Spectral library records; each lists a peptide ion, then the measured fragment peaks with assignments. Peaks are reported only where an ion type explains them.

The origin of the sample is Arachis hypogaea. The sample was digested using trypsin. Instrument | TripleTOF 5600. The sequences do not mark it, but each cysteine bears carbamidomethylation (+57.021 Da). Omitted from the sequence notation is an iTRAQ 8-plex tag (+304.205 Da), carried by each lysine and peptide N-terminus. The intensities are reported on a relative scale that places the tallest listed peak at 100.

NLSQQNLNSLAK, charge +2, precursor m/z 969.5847
305.2105 5 cleaved tag
419.2519 22 b1
451.3103 14 y1
504.3463 4 a2
522.3576 7 y2
532.3376 7 b2
619.3663 5 b3
722.4653 7 y4
747.4259 9 b4
836.5250 4 y5
875.4807 9 b5
960.5664 5 parent-H2O++
961.0584 8 parent-NH3++
1102.6024 8 b7
1216.6532 4 b8
1301.7573 3 y9-H2O
1406.7843 3 y10
1938.1195 100 parent
Confidence: 99%

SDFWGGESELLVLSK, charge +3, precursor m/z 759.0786
305.2140 11 cleaved tag
392.2508 17 b1
451.3177 52 y1
507.2655 68 b2
538.3470 100 y2
626.3353 9 a3
651.4376 43 y3
654.3409 64 b3
750.4902 30 y4
863.5876 12 y5
897.4366 34 b5
954.4612 11 b6
1083.5073 17 b7
1152.5105 21 b8-H2O
1170.5439 11 b8
1281.5630 12 b9-H2O
1299.5825 51 b9
1412.6536 24 b10
Confidence: 99%

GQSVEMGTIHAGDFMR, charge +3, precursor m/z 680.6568
110.0717 100 immonium H
175.1209 56 y1
305.2108 43 cleaved tag
453.2267 26 y3
549.3282 23 a3
559.3181 38 b3-H2O
577.3232 38 b3
658.3710 19 b4-H2O
696.3115 40 y6
833.3676 22 y7
936.4711 23 b6
993.4831 16 b7
1076.5211 28 b8-H2O
Confidence: 99%

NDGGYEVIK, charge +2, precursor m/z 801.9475
419.2533 3 b1
451.3121 10 y1
534.2742 7 b2
564.3981 2 y2
648.3195 3 b4
663.4688 2 y3
793.4490 2 parent-NH3++
811.3725 4 b5
940.4454 3 b6
1021.4943 3 b7-H2O
1039.4801 5 b7
1069.6293 6 y7
1134.5631 2 b8-H2O
1152.5707 8 b8
1602.8776 100 parent
Confidence: 99%